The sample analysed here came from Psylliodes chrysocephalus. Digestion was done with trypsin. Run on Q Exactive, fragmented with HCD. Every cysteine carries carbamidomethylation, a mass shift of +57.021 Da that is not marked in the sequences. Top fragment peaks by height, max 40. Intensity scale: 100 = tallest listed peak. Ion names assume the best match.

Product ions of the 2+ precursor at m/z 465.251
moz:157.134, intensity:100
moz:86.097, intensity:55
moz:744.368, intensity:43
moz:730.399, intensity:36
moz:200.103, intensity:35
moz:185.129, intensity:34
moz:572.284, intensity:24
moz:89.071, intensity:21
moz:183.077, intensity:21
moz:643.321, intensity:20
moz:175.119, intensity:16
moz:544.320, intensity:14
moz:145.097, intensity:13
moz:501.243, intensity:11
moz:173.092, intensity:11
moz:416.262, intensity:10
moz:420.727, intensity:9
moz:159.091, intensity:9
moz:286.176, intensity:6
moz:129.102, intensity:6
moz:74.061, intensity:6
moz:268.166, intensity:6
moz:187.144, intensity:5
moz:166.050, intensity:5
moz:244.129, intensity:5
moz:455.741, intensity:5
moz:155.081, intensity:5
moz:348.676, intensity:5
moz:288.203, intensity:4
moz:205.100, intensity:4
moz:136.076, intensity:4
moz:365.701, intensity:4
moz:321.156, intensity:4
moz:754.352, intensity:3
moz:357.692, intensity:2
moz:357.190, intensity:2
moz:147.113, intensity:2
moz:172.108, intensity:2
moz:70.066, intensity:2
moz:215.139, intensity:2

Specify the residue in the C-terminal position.
Arginine, symbol R.

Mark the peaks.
{"Imm-L/I": 86.097, "Imm-W": 159.091, "a2": 172.108, "y1": 175.119, "b2-NH3": 183.077, "b2": 200.103, "y2": 288.203, "y5-NH3^2+": 357.190, "y5^2+": 365.701, "y3": 416.262, "y4": 544.320, "y5": 730.399}

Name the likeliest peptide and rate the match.
AQWQQLR
Estimated probability: 0.98
Competing matches: nothing close

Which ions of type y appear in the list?
y1, y2, y3, y4 and y5.

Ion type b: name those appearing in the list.
b2.